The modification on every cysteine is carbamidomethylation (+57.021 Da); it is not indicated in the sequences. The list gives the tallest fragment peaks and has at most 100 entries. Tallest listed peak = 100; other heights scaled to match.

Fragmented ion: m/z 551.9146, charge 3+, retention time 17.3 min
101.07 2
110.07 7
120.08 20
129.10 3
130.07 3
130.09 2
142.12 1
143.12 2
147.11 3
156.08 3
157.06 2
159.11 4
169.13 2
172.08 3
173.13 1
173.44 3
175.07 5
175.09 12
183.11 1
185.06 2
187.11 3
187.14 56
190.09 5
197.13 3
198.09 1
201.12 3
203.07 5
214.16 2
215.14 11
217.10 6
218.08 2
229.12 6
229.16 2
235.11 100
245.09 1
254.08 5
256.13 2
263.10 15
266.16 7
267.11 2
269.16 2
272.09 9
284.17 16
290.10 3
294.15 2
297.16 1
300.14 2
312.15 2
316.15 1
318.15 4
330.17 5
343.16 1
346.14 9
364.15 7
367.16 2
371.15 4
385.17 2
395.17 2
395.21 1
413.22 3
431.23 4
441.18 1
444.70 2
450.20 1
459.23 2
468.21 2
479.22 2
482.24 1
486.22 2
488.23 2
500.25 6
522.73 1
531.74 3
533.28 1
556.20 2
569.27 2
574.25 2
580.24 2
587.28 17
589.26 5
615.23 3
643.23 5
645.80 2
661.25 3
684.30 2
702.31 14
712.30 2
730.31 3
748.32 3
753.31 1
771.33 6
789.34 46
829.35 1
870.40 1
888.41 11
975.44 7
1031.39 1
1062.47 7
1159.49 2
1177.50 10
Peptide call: DFTIDSSVSDSSEHK
Match confidence: 0.99
Also possible: -
Modifications: none
Formula: C68H104N18O30
Theoretical neutral mass: 1652.7166 Da
Matched intensity: 80%
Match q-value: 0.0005
Precursor neutral mass: 1652.722 Da
Peptide ends: one end was not made by the enzyme
Residues whose order the peaks leave open: D1-F2, S12-E13
Fragment assignments:
- a2, 235.11
- internal TI-CO, 187.14
- y7, 789.34
- F immonium, 120.08
- y5, 587.28
- y2, 284.17
- b2, 263.10
- y6, 702.31
- internal TI, 215.14
- y8, 888.41
- y11, 1177.50
- internal DSS-H2O, 272.09
- b3-H2O, 346.14
- y9, 975.44
- H immonium, 110.07
- y10, 1062.47
- y2-H2O, 266.16
- b3, 364.15
- y7-H2O, 771.33
- y4, 500.25
- internal ID, 229.12
- internal DS, 203.07
- internal TID, 330.17
- y11(2+), 589.26
- internal SS, 175.07
- internal SV-CO, 159.11
- b7-H2O, 748.32
- internal ID-CO, 201.12
- y1-H2O, 129.10
- y1, 147.11
- internal TI-H2O, 197.13
- internal SV, 187.11
- y10(2+), 531.74
- internal DSS, 290.10
- internal TID-H2O, 312.15
- y5-H2O, 569.27
- y7(2+), 395.17
- y6-H2O, 684.30
- y1-NH3, 130.09
- internal SS-H2O, 157.06
- y12(2+), 645.80
- internal DS-H2O, 185.06
- y11-H2O, 1159.49
- y9-H2O(2+), 479.22
- y8(2+), 444.70
- y9(2+), 488.23
- b5-H2O, 574.25
- internal EH, 267.11
- y11-H2O(2+), 580.24
- y5(2+), 294.15
- internal SSEH, 441.18
- y10-H2O(2+), 522.73
- y8-H2O, 870.40
- internal IDS, 316.15
- b2-H2O, 245.09
- y4-H2O, 482.24

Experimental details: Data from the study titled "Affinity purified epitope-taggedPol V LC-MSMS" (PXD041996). Source organism: Arabidopsis thaliana. RNA polymerase V was affinity purified from an Arabidopsis thaliana T87 cell line stably expressing FLAG-tagged NRPE1 and analysed by LC-MS/MS to confirm its subunit composition, supporting a cryo-EM structure of the Pol V elongation complex bound to KTF1. A single run was acquired. Sample details: strain: T87 cell line; material: cultured cells; genotype: stably expressing 3xFLAG-10xHis-NRPE1 and GFP; extract: anti-FLAG affinity purified Pol V complex; medium: JPL3 medium. Proteolysis: trypsin. Mass spectrometer: Q Exactive. Fragmentation method: HCD.